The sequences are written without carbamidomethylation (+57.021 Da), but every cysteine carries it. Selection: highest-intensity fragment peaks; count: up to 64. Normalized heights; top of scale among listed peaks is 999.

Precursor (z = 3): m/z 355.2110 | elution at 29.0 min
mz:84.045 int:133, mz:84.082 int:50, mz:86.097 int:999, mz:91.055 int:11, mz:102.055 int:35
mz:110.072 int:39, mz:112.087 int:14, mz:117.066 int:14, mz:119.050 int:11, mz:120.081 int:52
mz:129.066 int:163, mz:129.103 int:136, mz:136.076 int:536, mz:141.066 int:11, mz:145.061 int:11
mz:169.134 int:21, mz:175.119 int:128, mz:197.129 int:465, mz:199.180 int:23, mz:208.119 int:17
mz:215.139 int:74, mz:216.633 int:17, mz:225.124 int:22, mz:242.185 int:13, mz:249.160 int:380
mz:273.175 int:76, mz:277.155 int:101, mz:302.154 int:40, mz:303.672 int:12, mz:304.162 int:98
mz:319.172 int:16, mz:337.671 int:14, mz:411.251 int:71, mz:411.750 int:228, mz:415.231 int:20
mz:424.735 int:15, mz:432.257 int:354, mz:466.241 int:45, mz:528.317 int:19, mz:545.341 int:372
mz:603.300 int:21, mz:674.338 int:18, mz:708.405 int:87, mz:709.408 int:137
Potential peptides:
- EILYLKER 99%
Mods: none
Calculated mass: 1062.6073 Da
Explained intensity: 71%
Bond coverage: 6 of 7
What each peak is: y1 = 175.119 | y2 = 304.162 | y3 = 432.257 | y3²⁺ = 216.633 | y4 = 545.341 | y4²⁺ = 273.175 | y5 = 708.405 | y6²⁺ = 411.251 | y3-NH3 = 415.231 | y3-NH3²⁺ = 208.119 | y4-NH3 = 528.317 | b2-H2O = 225.124 | a1 = 102.055 | a2 = 215.139 | internal LK = 242.185 | internal LY-CO = 249.160 | internal LY = 277.155 | imm(E-H2O) = 84.045 | imm(K-NH3) = 84.082 | imm(L/I) = 86.097 | imm(R-NH3) = 112.087 | imm(Y) = 136.076

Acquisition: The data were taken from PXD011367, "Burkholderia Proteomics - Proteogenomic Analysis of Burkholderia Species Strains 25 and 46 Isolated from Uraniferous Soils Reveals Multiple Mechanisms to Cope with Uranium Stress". Taxon: Burkholderia sp. H5.7(2011). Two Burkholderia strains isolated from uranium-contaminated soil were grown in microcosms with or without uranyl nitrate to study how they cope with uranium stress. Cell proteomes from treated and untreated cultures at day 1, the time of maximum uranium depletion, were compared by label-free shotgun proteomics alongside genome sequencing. Proteolytic enzyme: trypsin. The instrument was Q Exactive.